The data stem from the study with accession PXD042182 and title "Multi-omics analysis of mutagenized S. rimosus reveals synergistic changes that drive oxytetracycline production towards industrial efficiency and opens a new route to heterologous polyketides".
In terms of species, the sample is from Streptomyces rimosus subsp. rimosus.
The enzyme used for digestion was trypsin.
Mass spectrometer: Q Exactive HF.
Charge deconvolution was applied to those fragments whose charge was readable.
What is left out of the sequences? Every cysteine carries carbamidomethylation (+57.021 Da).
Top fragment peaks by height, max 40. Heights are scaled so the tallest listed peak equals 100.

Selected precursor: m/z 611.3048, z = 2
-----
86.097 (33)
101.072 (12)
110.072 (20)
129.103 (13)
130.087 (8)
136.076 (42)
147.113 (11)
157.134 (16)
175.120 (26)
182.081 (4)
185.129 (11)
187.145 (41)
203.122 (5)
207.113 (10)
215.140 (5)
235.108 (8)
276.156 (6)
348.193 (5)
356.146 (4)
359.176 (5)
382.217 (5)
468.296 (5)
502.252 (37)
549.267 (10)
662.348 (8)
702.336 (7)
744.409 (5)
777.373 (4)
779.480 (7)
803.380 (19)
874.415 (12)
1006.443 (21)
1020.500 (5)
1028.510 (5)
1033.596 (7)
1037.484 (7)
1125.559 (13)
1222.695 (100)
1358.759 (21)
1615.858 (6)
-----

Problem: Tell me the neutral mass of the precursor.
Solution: Taking the proton mass 1.00728 off the m/z and then multiplying by 2 gives 1220.595 Da.

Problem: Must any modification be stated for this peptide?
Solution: No, there is none to report.

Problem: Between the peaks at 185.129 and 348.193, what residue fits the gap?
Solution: A gap of 163.064 fits tyrosine (Y), residue mass 163.063.

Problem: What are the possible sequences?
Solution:
  LAYATAEPEEK, secure

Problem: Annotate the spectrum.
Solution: 136.08 is imm(Y); 502.25 is y4; 86.10 is imm(L/I); 803.38 is y7; 157.13 is a2; 129.10 is y1-H2O; 874.42 is y8; 185.13 is b2; 147.11 is y1; 130.09 is y1-NH3; 1037.48 is y9; 702.34 is y6; 276.16 is y2; 348.19 is b3; 356.15 is int(EPE)

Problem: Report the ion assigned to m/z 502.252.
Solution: The m/z 502.252 peak is y4, meaning the last 4 residues (PEEK), charge 1+.

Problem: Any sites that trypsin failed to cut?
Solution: None present.

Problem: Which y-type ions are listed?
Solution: y1, y2, y4, y6, y7, y8 and y9.

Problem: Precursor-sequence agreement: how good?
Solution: Calculated m/z 611.3035 implies an error of +2.1 ppm.